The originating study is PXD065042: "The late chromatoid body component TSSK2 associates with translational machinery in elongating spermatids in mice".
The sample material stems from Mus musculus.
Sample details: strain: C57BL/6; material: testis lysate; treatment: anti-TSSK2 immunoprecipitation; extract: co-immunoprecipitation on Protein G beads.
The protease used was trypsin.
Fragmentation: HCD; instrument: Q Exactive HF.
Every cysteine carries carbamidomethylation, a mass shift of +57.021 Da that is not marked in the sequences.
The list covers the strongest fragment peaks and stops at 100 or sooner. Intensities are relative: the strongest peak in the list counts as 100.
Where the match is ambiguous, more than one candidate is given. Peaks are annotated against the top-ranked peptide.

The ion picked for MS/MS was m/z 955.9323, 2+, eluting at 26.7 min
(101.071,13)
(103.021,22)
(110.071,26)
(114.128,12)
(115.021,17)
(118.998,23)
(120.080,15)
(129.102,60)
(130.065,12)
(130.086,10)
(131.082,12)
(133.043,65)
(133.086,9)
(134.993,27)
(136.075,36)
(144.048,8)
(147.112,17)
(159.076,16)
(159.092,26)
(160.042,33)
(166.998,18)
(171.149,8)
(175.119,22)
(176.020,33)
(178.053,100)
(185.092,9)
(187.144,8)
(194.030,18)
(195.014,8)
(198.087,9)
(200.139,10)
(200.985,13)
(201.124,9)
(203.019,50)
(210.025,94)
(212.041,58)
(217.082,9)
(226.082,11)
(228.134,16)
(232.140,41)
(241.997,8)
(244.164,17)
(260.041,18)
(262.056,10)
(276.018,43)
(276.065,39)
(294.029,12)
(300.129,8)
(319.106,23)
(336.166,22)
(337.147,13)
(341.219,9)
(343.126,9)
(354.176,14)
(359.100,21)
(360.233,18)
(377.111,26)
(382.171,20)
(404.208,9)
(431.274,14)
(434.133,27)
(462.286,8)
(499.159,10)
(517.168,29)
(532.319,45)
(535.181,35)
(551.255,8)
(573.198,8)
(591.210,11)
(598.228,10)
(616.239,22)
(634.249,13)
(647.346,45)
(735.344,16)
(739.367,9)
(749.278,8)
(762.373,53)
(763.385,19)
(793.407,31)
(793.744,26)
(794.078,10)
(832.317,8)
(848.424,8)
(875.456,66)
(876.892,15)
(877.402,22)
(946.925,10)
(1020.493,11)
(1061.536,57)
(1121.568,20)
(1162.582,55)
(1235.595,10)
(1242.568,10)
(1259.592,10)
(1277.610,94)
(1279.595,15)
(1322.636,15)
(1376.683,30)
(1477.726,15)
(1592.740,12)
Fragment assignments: y1 +R (175.119), y2 +G (232.140), y3 +K (360.233), y4 +A (431.274), y5 +T (532.319), y6 +D (647.346), y7 +D (762.373), y8 +L (875.456), y9 +W (1061.536), y10 +T (1162.582), y11 +D (1277.610), y12 +V (1376.683), y13 +T (1477.726), y13++ (739.367), y14 +D (1592.740), y15++ +C (876.892), b2 +SA (159.076), b3 +C (319.106), b4 +D (434.133), b5 +T (535.181), b6 +V (634.249), b7 +D (749.278), y11-H2O (1259.592), b5-H2O (517.168), b6-H2O (616.239), b8-H2O (832.317), a2 (131.082), precursor-H2O++ (946.925), CDT-H2O internal (359.100), CDT internal (377.111), imm. C(cam) (133.043), imm. W (159.092), y15++ iso1 (877.402)
Putative IDs:
1. SACDTVDTWLDDTAKGR, 0.99
Monoisotopic mass: 1909.8476 Da
Matched intensity: 42%
Bonds covered: 15 of 16
From protein: Cytoplasmic dynein 1 heavy chain 1 (Dync1h1, Q9JHU4)
Protein's organism: Mus musculus
Measured neutral mass: 1909.850 Da